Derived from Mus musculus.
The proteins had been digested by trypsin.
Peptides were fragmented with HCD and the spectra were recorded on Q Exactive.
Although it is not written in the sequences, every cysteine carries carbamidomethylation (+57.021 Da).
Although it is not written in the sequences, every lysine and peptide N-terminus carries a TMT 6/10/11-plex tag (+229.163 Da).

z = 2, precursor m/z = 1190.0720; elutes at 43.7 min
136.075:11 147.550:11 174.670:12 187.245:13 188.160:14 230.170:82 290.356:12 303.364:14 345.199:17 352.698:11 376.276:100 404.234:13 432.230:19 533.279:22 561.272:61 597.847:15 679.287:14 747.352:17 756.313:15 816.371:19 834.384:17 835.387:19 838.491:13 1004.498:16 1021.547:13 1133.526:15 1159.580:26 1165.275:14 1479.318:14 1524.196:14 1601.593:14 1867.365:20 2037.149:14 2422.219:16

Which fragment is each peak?
ion	m/z
y1	376.276
whole tag	230.170
b3	561.272
y9	1159.580
a3	533.279
b2	432.230
b5-H2O	816.371
b5	834.384
b1	345.199
b4	747.352
b7	1004.498
b8	1133.526
a2	404.234

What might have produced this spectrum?
DSEWSLGESPAGGEEQDK
How sure: 0.99